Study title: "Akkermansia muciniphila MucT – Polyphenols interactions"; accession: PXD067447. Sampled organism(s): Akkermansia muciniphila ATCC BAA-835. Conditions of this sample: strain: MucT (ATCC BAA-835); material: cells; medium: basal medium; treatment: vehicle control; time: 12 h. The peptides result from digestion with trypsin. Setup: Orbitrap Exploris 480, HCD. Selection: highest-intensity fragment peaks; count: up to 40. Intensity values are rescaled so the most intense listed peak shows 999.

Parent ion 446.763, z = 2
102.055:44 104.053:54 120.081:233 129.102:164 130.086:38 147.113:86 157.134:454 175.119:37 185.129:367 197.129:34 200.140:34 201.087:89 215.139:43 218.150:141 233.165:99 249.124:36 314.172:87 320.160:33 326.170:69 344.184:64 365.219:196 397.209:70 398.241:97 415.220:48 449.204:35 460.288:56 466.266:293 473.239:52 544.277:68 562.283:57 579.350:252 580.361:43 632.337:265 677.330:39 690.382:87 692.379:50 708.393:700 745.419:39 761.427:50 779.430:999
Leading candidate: IAEITFAK
Confidence: very strong
Modified residues: none | Formula: C42H69N9O12 | Calculated monoisotopic mass: 891.5066 Da | Cleavages seen: 7 of 7 | Protein: Lipolytic protein G-D-S-L family (Amuc_0455, B2UNI1) | Protein's organism: Akkermansia muciniphila | Measured neutral mass: 891.511 Da | Stretches of unproven order: none
Explained peaks:
102.055 44 E immonium
104.053 54 ?
120.081 233 F immonium
129.102 164 y1-H2O
130.086 38 y1-NH3
147.113 86 y1
157.134 454 a2
175.119 37 ?
185.129 367 b2
197.129 34 int IT-H2O
200.140 34 y2-H2O
201.087 89 int AE
215.139 43 int IT
218.150 141 y2
233.165 99 ?
249.124 36 int TF
314.172 87 b3
320.160 33 int TFA
326.170 69 int EIT-H2O
344.184 64 int EIT
365.219 196 y3
397.209 70 ?
398.241 97 ?
415.220 48 int AEIT
449.204 35 ?
460.288 56 ?
466.266 293 y4
473.239 52 ?
544.277 68 ?
562.283 57 ?
579.350 252 y5
580.361 43 ?
632.337 265 ?
677.330 39 ?
690.382 87 y6-H2O
692.379 50 ?
708.393 700 y6
745.419 39 ?
761.427 50 y7-H2O
779.430 999 y7